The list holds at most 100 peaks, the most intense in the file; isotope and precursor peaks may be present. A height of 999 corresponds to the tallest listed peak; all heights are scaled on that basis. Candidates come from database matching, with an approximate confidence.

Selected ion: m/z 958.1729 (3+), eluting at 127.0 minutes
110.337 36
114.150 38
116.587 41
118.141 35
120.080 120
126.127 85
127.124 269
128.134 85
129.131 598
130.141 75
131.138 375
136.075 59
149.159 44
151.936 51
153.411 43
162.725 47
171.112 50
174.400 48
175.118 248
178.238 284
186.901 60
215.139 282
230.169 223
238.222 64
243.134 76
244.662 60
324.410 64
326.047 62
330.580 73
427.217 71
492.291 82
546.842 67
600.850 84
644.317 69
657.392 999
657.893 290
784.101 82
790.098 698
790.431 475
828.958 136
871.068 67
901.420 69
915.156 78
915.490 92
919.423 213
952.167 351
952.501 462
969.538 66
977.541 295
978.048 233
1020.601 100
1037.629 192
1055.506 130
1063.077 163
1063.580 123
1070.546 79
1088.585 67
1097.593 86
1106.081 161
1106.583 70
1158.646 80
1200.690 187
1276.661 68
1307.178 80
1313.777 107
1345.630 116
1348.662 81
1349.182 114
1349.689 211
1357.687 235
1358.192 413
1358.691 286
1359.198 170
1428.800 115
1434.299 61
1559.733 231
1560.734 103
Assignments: 175.118: y1 +R, 492.291: y4 +GLF, 1037.629: y7 +TSK[TMT6plex], 1200.690: y8 +Y, 600.850: y8++, 1313.777: y9 +L, 657.392: y9++, 1428.800: y10 +D, 828.958: y12++ +EV, 977.541: y15++ +PTV, 1063.077: y17++ +GN, 915.156: y22+++, 243.134: b2 +EI, 919.423: b8, 1345.630: b12, 1559.733: b14 +VD, 1349.689: b22++, 1020.601: y7-NH3, 1307.178: y21-NH3++, 901.420: b8-H2O, 215.139: a2, 952.167: precursor-H2O+++, 171.112: GL internal, 427.217: PTVE internal, 120.080: imm. F, 136.075: imm. Y, 230.169: intact tag, 126.127: reporter ion, 127.124: reporter ion, 128.134: reporter ion, 129.131: reporter ion, 130.141: reporter ion, 131.138: reporter ion, 657.893: y9++ isotope, 915.490: y22+++ isotope, 952.501: precursor-H2O+++ isotope, 978.048: y15++ isotope, 1063.580: y17++ isotope, 1560.734: b14 isotope
Leading candidate: EIFDSRGNPTVEVDLYTSK[TMT6plex]GLFR [99%]
Modifications: a TMT 6/10/11-plex tag on K19 | Molecular formula: C126[13C]4H203N32[15N]O40 | Precursor mass error: -0.0 ppm | Backbone bonds with an ion: 12 of 22 | From protein: phosphopyruvate hydratase (ENO1, A0ABI8AHC4) | Organism: Felis catus | Measured neutral mass: 2871.497 Da | Residues whose order the peaks leave open: F3-R6, G7-N8, P9-V11, T17-K19, G20-F22

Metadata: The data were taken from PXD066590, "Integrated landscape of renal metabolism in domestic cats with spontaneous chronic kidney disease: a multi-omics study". The material is from Felis catus. Sample conditions: material: kidney medulla. Digestion protease: trypsin. Mass spectrometer used: Orbitrap Fusion Lumos.